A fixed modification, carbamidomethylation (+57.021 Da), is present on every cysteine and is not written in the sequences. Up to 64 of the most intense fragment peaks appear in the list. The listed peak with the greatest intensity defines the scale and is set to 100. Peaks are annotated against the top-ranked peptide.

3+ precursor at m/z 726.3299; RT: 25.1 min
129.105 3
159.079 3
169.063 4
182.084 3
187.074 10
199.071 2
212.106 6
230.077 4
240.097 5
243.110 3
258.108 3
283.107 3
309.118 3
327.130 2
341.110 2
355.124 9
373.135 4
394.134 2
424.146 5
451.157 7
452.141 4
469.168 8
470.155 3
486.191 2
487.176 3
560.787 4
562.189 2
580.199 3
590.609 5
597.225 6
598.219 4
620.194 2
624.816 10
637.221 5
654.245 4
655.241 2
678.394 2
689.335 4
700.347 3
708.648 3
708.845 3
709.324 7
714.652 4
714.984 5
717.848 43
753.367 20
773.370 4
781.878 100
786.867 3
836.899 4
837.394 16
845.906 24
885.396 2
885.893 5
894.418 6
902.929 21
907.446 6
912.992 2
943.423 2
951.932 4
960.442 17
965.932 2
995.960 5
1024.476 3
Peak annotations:
907.446	y7
560.787	y9^2 +GR
624.816	y10^2 +Q
689.335	y11^2 +E
717.848	y12^2 +G
753.367	y13^2 +A
781.878	y14^2 +G
845.906	y15^2 +Q
902.929	y16^2 +N
960.442	y17^2 +D
995.960	y18^2 +A
1024.476	y19^2 +G
258.108	b3 +EGA
373.135	b4 +D
487.176	b5 +N
708.845	y12-H2O^2
773.370	y14-NH3^2
836.899	y15-H2O^2
837.394	y15-NH3^2
894.418	y16-NH3^2
951.932	y17-NH3^2
240.097	b3-H2O
355.124	b4-H2O
469.168	b5-H2O
470.155	b5-NH3
597.225	b6-H2O
654.245	b7-H2O
230.077	DN internal
243.110	NQ internal
Suggested sequence: EGADNQGAGEQGRPVRQNMY - 99%
Formula: C87H137N31O33S
Precursor error: -1.7 ppm
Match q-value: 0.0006
Protein: Y-box-binding protein 1 (YBX1, P67809)
Protein positions: 219-238
Order not fixed by the main ion series: G12-R13, P14-Y20

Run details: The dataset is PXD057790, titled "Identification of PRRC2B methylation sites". Sampled organism(s): Homo sapiens. Recorded for this sample: strain: HEK 293T; extract: chymotrypsin digest. Digestion: chymotrypsin. Run on Q Exactive, fragmented with HCD.